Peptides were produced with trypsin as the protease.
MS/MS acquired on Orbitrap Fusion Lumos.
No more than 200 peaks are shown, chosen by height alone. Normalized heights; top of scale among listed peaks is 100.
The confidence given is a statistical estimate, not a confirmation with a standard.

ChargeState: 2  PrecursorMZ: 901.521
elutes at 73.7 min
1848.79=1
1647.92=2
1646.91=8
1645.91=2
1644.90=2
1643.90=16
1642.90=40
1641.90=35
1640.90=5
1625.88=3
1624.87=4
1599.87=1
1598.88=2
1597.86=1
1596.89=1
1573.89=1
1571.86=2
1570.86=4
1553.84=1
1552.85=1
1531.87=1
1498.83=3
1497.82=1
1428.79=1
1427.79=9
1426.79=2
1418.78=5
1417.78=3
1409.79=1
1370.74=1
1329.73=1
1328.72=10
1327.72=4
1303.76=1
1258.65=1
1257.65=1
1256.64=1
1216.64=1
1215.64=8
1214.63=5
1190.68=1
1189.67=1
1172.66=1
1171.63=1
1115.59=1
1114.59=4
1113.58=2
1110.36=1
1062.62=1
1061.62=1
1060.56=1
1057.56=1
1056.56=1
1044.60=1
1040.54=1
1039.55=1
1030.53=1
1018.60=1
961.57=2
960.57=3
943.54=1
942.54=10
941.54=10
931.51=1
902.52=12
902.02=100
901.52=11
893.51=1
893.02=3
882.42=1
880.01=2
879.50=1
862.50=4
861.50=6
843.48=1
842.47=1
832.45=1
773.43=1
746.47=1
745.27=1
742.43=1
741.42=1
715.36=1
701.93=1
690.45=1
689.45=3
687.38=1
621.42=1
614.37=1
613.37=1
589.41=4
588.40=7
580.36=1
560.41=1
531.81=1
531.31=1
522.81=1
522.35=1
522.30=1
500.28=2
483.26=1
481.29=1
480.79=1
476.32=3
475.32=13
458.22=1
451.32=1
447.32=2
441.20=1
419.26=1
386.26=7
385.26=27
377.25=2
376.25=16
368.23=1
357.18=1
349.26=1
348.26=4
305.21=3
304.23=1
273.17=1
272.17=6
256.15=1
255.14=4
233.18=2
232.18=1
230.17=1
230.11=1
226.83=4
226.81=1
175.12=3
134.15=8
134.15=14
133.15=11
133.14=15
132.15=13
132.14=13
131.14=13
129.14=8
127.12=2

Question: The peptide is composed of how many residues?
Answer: Residues: 14.

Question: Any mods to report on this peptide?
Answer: Yep: a TMTpro tag on the N-terminus.

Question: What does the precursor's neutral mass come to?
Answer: A neutral mass of 1801.027 Da follows from (m/z − 1.00728) × 2.

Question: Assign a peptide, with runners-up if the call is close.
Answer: (+304.21)-AVITGDVTQIDLPR [0.99]

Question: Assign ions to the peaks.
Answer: 127.12: reporter ion | 129.14: reporter ion | 131.14: reporter ion | 132.14: reporter ion | 132.15: reporter ion | 133.14: reporter ion | 133.15: reporter ion | 134.15: reporter ion | 134.15: reporter ion | 175.12: y1 | 230.11: int. TQ | 255.14: y2-17 | 256.15: y2-17 isotope | 272.17: y2 | 273.17: y2 isotope | 305.21: intact tag | 348.26: a1 | 349.26: a1 isotope | 357.18: int. QID | 368.23: y3-17 | 376.25: b1 | 377.25: b1 isotope | 385.26: y3 | 386.26: y3 isotope | 447.32: a2 | 458.22: int. TQID | 475.32: b2 | 476.32: b2 isotope | 483.26: y4-17 | 500.28: y4 | 560.41: a3 | 588.40: b3 | 589.41: b3 isotope | 613.37: y5 | 614.37: y5 isotope | 689.45: b4 | 690.45: b4 isotope | 741.42: y6 | 746.47: b5 | 842.47: y7 | 861.50: b6 | 862.50: b6 isotope | 901.52: precursor^2+ | 941.54: y8 | 942.54: y8 isotope | 943.54: y8 2nd isotope | 960.57: b7 | 961.57: b7 isotope | 1039.55: y9-17 | 1056.56: y9 | 1061.62: b8 | 1062.62: b8 isotope | 1113.58: y10 | 1189.67: b9 | 1214.63: y11 | 1327.72: y12 | 1417.78: b11 | 1426.79: y13

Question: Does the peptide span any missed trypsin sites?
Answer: No site was missed.

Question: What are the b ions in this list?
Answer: b1, b2, b3, b4, b5, b6, b7, b8, b9 and b11.